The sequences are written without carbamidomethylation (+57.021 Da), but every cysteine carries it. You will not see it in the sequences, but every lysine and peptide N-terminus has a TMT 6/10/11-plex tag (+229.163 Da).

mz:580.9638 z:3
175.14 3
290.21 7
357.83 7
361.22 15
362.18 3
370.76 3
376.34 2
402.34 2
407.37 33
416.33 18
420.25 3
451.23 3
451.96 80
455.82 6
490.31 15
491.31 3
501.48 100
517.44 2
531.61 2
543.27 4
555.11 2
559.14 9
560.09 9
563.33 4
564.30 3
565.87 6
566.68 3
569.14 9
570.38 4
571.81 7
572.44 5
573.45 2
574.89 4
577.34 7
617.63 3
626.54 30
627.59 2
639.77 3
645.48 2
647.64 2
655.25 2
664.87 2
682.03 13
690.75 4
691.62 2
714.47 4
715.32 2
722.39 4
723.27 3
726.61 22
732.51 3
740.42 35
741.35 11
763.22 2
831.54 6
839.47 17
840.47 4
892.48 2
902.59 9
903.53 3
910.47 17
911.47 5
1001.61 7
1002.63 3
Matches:
1. MGVQSVAVYSEADR: 99%
Modified residues: only the fixed ones
Elemental formula: C71[13C]4H122N19[15N]O25S
Calculated mass: 1739.8715 Da
Explained intensity: 77%
Bonds covered: 11 of 13
From protein: Methylcrotonoyl-CoA carboxylase subunit alpha, mitochondrial (Mccc1, Q99MR8)
Observed mass: 1739.870 Da
Order not fixed by the main ion series: M1-V3
Peaks accounted for:
y1: 175.14
y2: 290.21
y3: 361.22
y3 iso1: 362.18
y6^2+: 370.76
b6^2+: 416.33
y7^2+: 420.25
b7^2+: 451.96
y8^2+: 455.82
y4: 490.31
y4 iso1: 491.31
b8^2+: 501.48
b3: 517.44
y5: 577.34
b10^2+: 626.54
b4: 645.48
b11-H2O^2+ or y13-H2O^2+: 682.03
b5-H2O: 714.47
b5-H2O iso1: 715.32
y6-H2O: 722.39
b12^2+: 726.61
b5: 732.51
y6: 740.42
y6 iso1: 741.35
b6: 831.54
y7: 839.47
y7 iso1: 840.47
y8-H2O: 892.48
b7: 902.59
b7 iso1: 903.53
y8: 910.47
y8 iso1: 911.47
b8: 1001.61
b8 iso1: 1002.63

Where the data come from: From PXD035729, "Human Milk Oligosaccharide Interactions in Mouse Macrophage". This sample is of Mus musculus origin. Recorded for this sample: strain: RAW 264.7; material: macrophage cells; extract: streptavidin enrichment of probe-crosslinked proteins. Proteolysis was carried out with trypsin. How were the ions fragmented? By CID. Fragment masses are of low resolution, good to about 0.5 m/z.